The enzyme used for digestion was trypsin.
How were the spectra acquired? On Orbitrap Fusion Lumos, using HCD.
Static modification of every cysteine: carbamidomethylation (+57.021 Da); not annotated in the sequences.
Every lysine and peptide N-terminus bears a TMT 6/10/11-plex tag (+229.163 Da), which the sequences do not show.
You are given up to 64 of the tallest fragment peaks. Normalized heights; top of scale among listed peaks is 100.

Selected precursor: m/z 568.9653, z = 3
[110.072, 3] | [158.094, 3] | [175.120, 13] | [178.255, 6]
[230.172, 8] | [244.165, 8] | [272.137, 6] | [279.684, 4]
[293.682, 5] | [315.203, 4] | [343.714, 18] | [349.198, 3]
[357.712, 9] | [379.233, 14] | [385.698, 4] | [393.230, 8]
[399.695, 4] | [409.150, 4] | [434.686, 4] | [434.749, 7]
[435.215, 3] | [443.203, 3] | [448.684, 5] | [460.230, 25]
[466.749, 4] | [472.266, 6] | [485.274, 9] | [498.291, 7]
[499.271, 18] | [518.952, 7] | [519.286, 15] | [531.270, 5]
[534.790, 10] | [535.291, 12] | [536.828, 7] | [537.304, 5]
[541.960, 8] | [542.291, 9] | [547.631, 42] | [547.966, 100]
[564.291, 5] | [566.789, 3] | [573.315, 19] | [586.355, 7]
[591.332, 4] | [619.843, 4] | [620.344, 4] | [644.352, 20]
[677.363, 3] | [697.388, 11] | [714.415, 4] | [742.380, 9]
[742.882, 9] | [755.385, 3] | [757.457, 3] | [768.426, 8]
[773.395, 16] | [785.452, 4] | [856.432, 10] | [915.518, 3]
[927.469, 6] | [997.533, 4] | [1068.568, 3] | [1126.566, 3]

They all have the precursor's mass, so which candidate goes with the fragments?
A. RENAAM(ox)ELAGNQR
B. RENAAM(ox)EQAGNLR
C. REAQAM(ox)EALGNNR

Best fit: C

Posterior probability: 0.99
Fragment annotation: 175.120 = y1+; 460.230 = y4+; 573.315 = y5+; 644.352 = y6+; 773.395 = y7+; 586.355 = b3+; 293.682 = b3++; 714.415 = b4+; 357.712 = b4++; 785.452 = b5+; 393.230 = b5++; 466.749 = b6++; 531.270 = b7++; 566.789 = b8++; 158.094 = y1-NH3+; 272.137 = y2-NH3+; 443.203 = y4-NH3+; 755.385 = y7-H2O+; 856.432 = y8-CH4SO+; 927.469 = y9-CH4SO+; 1126.566 = y11-CH4SO+; 498.291 = b2-NH3+; 697.388 = b4-NH3+; 349.198 = b4-NH3++; 768.426 = b5-NH3+; 997.533 = b7-CH4SO+; 1068.568 = b8-CH4SO+; 757.457 = a5+; 547.631 = prec-CH4SO+++; 230.172 = tag ion